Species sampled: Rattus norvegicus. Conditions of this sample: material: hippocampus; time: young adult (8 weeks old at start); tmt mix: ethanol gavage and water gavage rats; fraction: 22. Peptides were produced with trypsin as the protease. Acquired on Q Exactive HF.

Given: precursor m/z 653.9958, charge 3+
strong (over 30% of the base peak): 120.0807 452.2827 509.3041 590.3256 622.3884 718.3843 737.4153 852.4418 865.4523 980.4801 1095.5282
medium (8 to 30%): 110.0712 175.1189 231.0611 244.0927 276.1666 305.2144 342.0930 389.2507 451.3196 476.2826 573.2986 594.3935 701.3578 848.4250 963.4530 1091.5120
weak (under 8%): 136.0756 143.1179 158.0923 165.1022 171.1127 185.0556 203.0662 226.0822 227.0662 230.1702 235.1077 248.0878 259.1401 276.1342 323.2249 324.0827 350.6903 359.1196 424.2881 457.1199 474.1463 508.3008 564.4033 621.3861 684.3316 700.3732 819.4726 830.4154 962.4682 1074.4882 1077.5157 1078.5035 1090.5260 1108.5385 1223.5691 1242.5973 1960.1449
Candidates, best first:
1. [TMTpro]-FGIDDQDFQNSLTR [99%]
Formula: C79[13C]7H131N21[15N]2O29; Explained intensity: 88%; Bonds covered: 13 of 13; Order not shown by the fragments: none
What each peak is: 509.3041 b2; 120.0807 imm(F); 622.3884 b3; 865.4523 y7; 718.3843 y6; 590.3256 y5; 980.4801 y8; 737.4153 b4; 1095.5282 b7; 852.4418 b5; 452.2827 b1; 701.3578 y6-17; 594.3935 a3; 476.2826 y4; 175.1189 y1; 276.1666 y2; 231.0611 int. DD; 1091.5120 y9-17; 244.0927 int. DQ; 573.2986 y5-17; 305.2144 cleaved tag; 389.2507 y3; 848.4250 y7-17; 963.4530 y8-17; 203.0662 int. DD-28; 424.2881 a1; 259.1401 y2-17; 1108.5385 y9; 1077.5157 b7-18; 700.3732 y6-18; 359.1196 int. DDQ; 143.1179 int. GI-28; 1078.5035 b7-17; 1223.5691 y10; 276.1342 int. FQ; 158.0923 y1-17; 1090.5260 y9-18; 474.1463 int. DDQD; 1242.5973 b8; 350.6903 y6-18^2; 962.4682 y8-18; 171.1127 int. GI